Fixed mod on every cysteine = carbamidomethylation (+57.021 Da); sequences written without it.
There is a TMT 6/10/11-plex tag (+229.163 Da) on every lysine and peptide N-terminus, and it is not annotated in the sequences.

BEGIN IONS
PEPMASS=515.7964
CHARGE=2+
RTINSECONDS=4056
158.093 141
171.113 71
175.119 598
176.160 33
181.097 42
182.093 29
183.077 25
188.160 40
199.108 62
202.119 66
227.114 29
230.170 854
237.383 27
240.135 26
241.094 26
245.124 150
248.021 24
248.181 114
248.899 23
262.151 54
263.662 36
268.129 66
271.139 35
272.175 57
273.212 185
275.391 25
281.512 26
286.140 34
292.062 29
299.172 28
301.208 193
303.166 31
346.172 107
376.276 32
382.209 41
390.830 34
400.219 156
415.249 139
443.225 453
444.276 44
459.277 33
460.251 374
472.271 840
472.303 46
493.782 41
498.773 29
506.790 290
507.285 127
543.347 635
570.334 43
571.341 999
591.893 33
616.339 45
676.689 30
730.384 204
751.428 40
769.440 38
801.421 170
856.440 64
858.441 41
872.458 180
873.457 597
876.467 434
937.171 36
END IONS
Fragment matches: y1 +R at 175.119; y2 +S at 262.151; y4 +PT at 460.251; y6 +GV at 616.339; y7 +N at 730.384; b1 +A at 301.208; b2 +N at 415.249; b3 +G at 472.271; b4 +V at 571.341; b6 +PT at 769.440; y1-NH3 at 158.093; y2-NH3 at 245.124; y3-NH3 at 346.172; y4-NH3 at 443.225; b6-H2O at 751.428; a1 at 273.212; a3 at 444.276; a4 at 543.347; prec-H2O^2 at 506.790; prec-NH3^2 at 507.285; PT-CO internal at 171.113; PT-H2O internal at 181.097; PT internal at 199.108; PTS-H2O internal at 268.129; NGV internal at 271.139; PTS internal at 286.140; tag ion at 230.170
Possible sequences: {"ANGVPTSR": 0.99}
Theoretical neutral mass: 1029.5770 Da
Precursor error: +1.2 ppm
Share of listed intensity explained: 71%
Protein match: Solute carrier family 15 member 4 (SLC15A4, Q8N697)
Position in protein: 568-575
Taxon: Homo sapiens

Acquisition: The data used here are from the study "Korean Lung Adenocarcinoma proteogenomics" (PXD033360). organism=Homo sapiens. Experimental condition: material: lung tissue; clinical group: never-smoker lung adenocarcinoma without EGFR or ALK alteration; extract: tryptic peptides, high-pH reversed-phase fraction, global proteome; fraction: 5. Proteolysis: trypsin. Mass spectrometer: Q Exactive. Fragmentation method: HCD.